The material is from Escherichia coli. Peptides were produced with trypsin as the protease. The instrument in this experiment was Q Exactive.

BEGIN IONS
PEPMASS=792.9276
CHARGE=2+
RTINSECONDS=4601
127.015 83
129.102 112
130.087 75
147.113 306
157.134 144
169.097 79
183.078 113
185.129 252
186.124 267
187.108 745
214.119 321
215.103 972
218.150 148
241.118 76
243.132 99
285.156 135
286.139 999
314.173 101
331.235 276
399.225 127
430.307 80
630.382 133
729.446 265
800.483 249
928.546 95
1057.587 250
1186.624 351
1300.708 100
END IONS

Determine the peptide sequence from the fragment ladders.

Charge 2+ and m/z 792.9276 put the neutral mass of the precursor at 1583.841 Da.

y ions read from the C-terminal end; the starting point is water plus a proton (19.018):
y1 147.113: +128.095 = K
y2 218.150: +71.037 = A
y3 331.235: +113.085 = L/I
y4 430.307: +99.072 = V
y6 630.382: +200.075 = possibly A + E
y7 729.446: +99.064 = V
y8 800.483: +71.037 = A
y9 928.546: +128.063 = Q
y10 1057.587: +129.041 = E
y11 1186.624: +129.037 = E
MH+ minus the last y ion: 398.22 = a gap, left open

Here is the b series, read from the N-terminus and starting from a proton (1.007):
b2 215.103: +214.096 = possibly D + V
b3 286.139: +71.036 = A
b4 399.225: +113.086 = L/I

Reading, N- to C-terminus: [gap 214.096]ALEEQAV[gap 200.075]VLAK (unresolved stretches are given as masses). L stands for leucine or isoleucine, which have the same mass.

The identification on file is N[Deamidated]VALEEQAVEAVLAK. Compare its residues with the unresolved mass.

N[Deamidated]V weighs 214.095, for the gap of 214.096.
EA weighs 200.080, for the gap of 200.075.
Calculated mass 1583.841 Da; observed 1583.841 Da.

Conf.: very likely, 95%
Fragment matches: y1-H2O = 129.102, y1-NH3 = 130.087, y1 = 147.113, int AL-CO = 157.134, int AL = 185.129, a2 = 187.108, b2 = 215.103, y2 = 218.150, int LE = 243.132, b3 = 286.139, int ALE = 314.173, y3 = 331.235, b4 = 399.225, y4 = 430.307, y6 = 630.382, y7 = 729.446, y8 = 800.483, y9 = 928.546, y10 = 1057.587, y11 = 1186.624